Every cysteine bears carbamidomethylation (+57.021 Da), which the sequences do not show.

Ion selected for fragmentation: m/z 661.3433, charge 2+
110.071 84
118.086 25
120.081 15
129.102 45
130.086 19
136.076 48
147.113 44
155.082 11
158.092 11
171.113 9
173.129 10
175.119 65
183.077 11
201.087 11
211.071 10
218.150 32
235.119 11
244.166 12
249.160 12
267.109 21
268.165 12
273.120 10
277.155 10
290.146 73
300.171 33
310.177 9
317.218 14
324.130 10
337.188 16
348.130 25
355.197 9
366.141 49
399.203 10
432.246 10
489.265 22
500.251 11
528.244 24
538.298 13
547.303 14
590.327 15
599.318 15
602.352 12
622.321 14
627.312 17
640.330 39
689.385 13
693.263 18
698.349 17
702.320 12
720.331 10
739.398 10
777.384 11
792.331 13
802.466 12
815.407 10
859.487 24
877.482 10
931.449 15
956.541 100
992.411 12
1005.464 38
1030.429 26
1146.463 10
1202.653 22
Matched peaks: immonium H (110.07); y(1)-H2O (129.10); y(1)-NH3 (130.09); y(1) (147.11); internal-PG (155.08); internal-GL (171.11); a(2) (201.09); b(2)-H2O (211.07); y(2) (218.15); internal-HP (235.12); internal-EH (267.11); internal-PGL (268.17); y(3) (317.22); b(3)-H2O (348.13); internal-PGLS (355.20); b(3) (366.14); y(4) (432.25); y(5) (489.27); y(11)-H2O²⁺ (538.30); y(11)²⁺ (547.30); y(6) (602.35); y(7) (689.39); b(7)-H2O (702.32); b(7) (720.33); y(8) (802.47); b(8)-H2O (815.41); y(9) (859.49); y(10) (956.54); b(10) (1005.46)
Candidate sequences:
1) [+42.0106]-GEHPGLSIGDVAK	very high, 99%
Molecular formula: C57H92N16O20 | Theoretical neutral mass: 1320.6674 Da | Cleavages seen: 11 of 12 | Residues whose order the peaks leave open: G1-E2

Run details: This sample is of Homo sapiens origin. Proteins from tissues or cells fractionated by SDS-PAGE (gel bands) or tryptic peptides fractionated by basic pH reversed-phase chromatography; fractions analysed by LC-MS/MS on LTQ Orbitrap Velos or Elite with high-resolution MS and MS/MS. Sample conditions: clinical group: histologically normal; time: adult; material: testis; extract: SDS-PAGE gel protein fractionation; method: gel fractionation, LTQ Orbitrap Elite; fraction: 20. Cleavage enzyme: trypsin. Ion dissociation was performed by HCD.